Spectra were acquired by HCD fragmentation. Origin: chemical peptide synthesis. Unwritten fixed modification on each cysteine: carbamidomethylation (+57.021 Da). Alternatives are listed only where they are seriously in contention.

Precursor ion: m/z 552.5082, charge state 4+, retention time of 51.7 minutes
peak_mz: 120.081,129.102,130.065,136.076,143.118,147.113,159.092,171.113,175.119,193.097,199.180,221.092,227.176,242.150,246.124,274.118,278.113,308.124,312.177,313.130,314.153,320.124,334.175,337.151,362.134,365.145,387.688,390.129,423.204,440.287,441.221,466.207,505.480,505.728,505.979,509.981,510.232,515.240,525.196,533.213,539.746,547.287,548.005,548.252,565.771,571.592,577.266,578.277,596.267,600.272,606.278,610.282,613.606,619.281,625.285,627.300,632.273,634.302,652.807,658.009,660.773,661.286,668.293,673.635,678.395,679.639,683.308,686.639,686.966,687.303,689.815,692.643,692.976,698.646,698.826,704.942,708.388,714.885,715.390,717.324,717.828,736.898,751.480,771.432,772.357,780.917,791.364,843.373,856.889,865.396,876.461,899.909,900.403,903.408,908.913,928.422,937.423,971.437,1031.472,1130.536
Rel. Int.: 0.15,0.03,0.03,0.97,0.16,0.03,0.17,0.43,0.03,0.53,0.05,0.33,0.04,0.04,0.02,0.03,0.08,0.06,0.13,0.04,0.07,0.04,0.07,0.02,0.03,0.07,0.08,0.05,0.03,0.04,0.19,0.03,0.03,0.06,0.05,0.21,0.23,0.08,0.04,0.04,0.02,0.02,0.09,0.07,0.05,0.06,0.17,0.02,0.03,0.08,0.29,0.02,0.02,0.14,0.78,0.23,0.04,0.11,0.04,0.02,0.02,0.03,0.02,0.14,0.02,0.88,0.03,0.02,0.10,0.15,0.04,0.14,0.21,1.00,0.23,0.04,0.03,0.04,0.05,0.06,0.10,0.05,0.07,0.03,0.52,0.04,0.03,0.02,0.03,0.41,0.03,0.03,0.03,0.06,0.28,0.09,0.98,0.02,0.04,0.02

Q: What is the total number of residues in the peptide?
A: It contains 17 residues.

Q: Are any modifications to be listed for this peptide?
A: No, none to report.

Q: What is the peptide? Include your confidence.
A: LGYGSWFEHVQEFWEHR (prob. 0.99)

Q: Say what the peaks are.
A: 175.119 (y1), 312.177 (y2), 441.221 (y3), 627.300 (y4), 314.153 (y4++), 387.688 (y5++), 903.408 (y6), 1031.472 (y7), 1130.536 (y8), 565.771 (y8++), 634.302 (y9++), 423.204 (y9+++), 698.826 (y10++), 772.357 (y11++), 515.240 (y11+++), 865.396 (y12++), 577.266 (y12+++), 908.913 (y13++), 606.278 (y13+++), 937.423 (y14++), 625.285 (y14+++), 679.639 (y15+++), 509.981 (y15++++), 698.646 (y16+++), 171.113 (b2), 334.175 (b3), 652.807 (b11++), 717.324 (b12++), 689.815 (y10-H2O++), 856.889 (y12-NH3++), 899.909 (y13-H2O++), 900.403 (y13-NH3++), 928.422 (y14-H2O++), 143.118 (a2), 548.005 (precursor-H2O++++), 548.252 (precursor-NH3++++), 193.097 (internal GY-CO), 221.092 (internal GY), 246.124 (internal SW-CO), 274.118 (internal SW), 278.113 (internal GYG), 308.124 (internal YGS), 365.145 (internal GYGS), 120.081 (imm. F), 136.076 (imm. Y), 159.092 (imm. W), 510.232 (y15++++ M+1)